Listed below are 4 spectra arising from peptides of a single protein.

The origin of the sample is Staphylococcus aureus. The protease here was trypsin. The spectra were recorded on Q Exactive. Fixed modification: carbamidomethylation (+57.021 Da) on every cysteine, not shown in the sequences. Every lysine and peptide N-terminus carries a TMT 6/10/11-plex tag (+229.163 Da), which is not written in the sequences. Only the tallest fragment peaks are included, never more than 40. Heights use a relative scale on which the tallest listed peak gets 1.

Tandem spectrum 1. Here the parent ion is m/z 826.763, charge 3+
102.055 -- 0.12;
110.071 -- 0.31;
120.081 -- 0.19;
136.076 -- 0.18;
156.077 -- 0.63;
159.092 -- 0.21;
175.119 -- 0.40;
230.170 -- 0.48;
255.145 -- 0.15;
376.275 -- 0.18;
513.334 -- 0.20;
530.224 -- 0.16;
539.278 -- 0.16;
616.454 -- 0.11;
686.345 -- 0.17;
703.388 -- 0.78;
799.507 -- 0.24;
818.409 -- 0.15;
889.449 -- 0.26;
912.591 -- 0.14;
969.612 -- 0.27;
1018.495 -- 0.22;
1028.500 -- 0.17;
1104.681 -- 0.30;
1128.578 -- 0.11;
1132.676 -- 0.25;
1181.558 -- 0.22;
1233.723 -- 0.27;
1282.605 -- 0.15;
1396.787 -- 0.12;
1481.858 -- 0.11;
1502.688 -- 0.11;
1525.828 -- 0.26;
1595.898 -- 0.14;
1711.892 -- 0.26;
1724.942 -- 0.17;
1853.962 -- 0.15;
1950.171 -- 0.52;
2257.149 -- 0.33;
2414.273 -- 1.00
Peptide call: M[Oxidation]KELGYTYEADGATWLR
Conf.: 0.99
Runners-up: -
Peak identities: 175.119 -> y1; 703.388 -> y6; 818.409 -> y7; 889.449 -> y8; 1018.495 -> y9; 1181.558 -> y10; 1282.605 -> y11; 1502.688 -> y13; 799.507 -> b3-CH4SO; 912.591 -> b4-CH4SO; 969.612 -> b5-CH4SO; 1132.676 -> b6-CH4SO; 1233.723 -> b7-CH4SO; 1396.787 -> b8-CH4SO; 1525.828 -> b9-CH4SO; 1711.892 -> b11-CH4SO; 102.055 -> imm(E); 136.076 -> imm(Y); 159.092 -> imm(W); 230.170 -> intact tag

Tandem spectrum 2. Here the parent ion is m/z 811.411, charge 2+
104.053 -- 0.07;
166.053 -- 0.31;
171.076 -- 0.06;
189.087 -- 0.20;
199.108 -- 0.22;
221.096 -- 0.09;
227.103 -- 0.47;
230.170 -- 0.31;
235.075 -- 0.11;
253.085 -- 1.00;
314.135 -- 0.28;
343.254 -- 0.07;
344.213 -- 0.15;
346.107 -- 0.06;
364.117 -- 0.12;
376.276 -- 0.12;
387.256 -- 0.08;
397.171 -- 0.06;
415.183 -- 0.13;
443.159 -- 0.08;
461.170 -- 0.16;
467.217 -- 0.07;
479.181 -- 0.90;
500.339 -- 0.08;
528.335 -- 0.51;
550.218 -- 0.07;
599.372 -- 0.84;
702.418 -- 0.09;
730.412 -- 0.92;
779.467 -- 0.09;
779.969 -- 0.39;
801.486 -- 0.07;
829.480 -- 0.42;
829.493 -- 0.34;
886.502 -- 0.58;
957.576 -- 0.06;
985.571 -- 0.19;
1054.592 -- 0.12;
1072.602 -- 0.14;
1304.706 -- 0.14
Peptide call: NALAMVGVSAPESM[Oxidation]
Conf.: 0.99
Runners-up: -
Peak identities: 166.053 -> y1; 253.085 -> y2; 479.181 -> y4; 550.218 -> y5; 344.213 -> b1; 528.335 -> b3; 599.372 -> b4; 730.412 -> b5; 829.480 -> b6; 886.502 -> b7; 985.571 -> b8; 1072.602 -> b9; 189.087 -> y2-CH4SO; 235.075 -> y2-H2O; 364.117 -> y3-H2O; 415.183 -> y4-CH4SO; 461.170 -> y4-H2O; 1054.592 -> b9-H2O; 387.256 -> a2; 500.339 -> a3; 702.418 -> a5; 801.486 -> a6; 957.576 -> a8; 199.108 -> int. PE-CO; 227.103 -> int. PE; 314.135 -> int. PES; 104.053 -> imm(M); 230.170 -> intact tag

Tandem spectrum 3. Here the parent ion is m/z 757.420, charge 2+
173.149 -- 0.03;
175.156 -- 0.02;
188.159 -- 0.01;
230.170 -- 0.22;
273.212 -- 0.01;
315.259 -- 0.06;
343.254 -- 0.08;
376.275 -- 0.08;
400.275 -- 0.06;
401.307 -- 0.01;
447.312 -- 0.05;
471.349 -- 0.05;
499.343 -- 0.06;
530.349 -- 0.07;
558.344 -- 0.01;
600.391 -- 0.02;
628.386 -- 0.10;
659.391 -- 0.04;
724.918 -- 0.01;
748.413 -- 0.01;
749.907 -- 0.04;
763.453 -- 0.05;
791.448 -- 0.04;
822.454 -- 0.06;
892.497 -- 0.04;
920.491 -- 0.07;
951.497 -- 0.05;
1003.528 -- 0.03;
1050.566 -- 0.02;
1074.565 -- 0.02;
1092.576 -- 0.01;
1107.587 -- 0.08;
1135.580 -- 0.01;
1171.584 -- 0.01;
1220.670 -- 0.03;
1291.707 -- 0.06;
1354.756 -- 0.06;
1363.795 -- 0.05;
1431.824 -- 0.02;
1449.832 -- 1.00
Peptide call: LGVEYEM[Oxidation]AK
Conf.: 0.99
Runners-up: -
Peak identities: 376.275 -> y1; 447.312 -> y2; 1171.584 -> y8; 343.254 -> b1; 400.275 -> b2; 499.343 -> b3; 628.386 -> b4; 791.448 -> b5; 920.491 -> b6; 530.349 -> y3-CH4SO; 659.391 -> y4-CH4SO; 822.454 -> y5-CH4SO; 951.497 -> y6-CH4SO; 1050.566 -> y7-CH4SO; 1107.587 -> y8-CH4SO; 1003.528 -> b7-CH4SO; 1074.565 -> b8-CH4SO; 315.259 -> a1; 471.349 -> a3; 600.391 -> a4; 763.453 -> a5; 892.497 -> a6; 748.413 -> p-H2O++; 230.170 -> intact tag

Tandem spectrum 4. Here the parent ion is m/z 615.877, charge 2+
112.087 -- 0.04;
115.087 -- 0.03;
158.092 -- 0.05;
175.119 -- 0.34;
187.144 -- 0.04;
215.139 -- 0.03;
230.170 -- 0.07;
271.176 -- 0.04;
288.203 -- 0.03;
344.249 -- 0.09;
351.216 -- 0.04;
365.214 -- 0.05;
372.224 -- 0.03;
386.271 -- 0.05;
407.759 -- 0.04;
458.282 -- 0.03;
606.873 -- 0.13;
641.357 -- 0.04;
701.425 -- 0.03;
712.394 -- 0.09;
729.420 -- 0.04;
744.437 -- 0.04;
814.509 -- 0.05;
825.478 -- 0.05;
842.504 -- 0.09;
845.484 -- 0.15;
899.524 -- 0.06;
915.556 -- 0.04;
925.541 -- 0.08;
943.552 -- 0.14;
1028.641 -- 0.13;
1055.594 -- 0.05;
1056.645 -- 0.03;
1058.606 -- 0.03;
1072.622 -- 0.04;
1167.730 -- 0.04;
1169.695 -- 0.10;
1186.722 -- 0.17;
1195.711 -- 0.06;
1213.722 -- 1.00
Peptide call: RTGNAITLR
Conf.: 0.99
Runners-up: -
Peak identities: 175.119 -> y1; 288.203 -> y2; 744.437 -> y7; 845.484 -> y8; 386.271 -> b1; 729.420 -> b5; 365.214 -> b5++; 842.504 -> b6; 943.552 -> b7; 1056.645 -> b8; 158.092 -> y1-NH3; 271.176 -> y2-NH3; 372.224 -> y3-NH3; 641.357 -> b4-NH3; 712.394 -> b5-NH3; 825.478 -> b6-NH3; 925.541 -> b7-H2O; 701.425 -> a5; 814.509 -> a6; 915.556 -> a7; 1028.641 -> a8; 606.873 -> p-H2O++; 112.087 -> imm(R-NH3); 230.170 -> intact tag

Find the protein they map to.
Arginine--tRNA ligase (argS, Q932F6).

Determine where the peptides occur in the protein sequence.
LGVEYEMAK (235-243), MKELGYTYEADGATWLR (277-293), RTGNAITLR (384-392), NALAMVGVSAPESM (540-553).

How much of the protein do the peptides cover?
A total of 49 of 553 residues (9%).